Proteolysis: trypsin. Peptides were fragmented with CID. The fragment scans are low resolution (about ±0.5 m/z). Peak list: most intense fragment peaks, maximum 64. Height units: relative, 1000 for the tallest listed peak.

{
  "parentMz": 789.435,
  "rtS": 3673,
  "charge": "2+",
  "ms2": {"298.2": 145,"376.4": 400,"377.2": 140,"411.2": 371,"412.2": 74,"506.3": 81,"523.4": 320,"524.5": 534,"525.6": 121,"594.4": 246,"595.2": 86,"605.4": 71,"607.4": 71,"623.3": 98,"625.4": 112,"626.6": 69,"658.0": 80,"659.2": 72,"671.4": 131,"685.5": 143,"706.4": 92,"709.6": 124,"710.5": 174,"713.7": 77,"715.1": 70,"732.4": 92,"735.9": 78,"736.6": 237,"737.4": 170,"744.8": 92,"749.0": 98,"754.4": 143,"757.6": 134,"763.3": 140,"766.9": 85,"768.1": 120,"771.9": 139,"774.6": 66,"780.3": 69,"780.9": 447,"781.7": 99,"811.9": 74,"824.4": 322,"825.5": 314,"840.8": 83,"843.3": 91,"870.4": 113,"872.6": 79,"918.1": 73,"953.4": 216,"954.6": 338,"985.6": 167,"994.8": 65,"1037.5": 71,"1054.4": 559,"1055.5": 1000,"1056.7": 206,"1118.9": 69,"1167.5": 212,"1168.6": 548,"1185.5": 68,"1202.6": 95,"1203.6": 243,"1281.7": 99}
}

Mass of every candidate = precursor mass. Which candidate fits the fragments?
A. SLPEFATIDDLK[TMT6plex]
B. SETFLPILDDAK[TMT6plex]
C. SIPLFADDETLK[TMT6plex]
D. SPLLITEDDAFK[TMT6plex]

Final answer: D, SPLLITEDDAFK[TMT6plex].

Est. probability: 0.99
Annotated peaks:
b10 1055.5
y7 1054.4
p-H2O++ 780.9
y1 376.4
b4 411.2
y5 824.4
y2 523.4
y3 594.4
y6 953.4
y8 1167.5
b10 isotope 1056.7
b3 298.2
b7 754.4
y1 isotope 377.2
b6 625.4
b11 1202.6
y3 isotope 595.2
b5-H2O or y2-NH3 506.3
b4 isotope 412.2
b6-H2O 607.4
b11-NH3 1185.5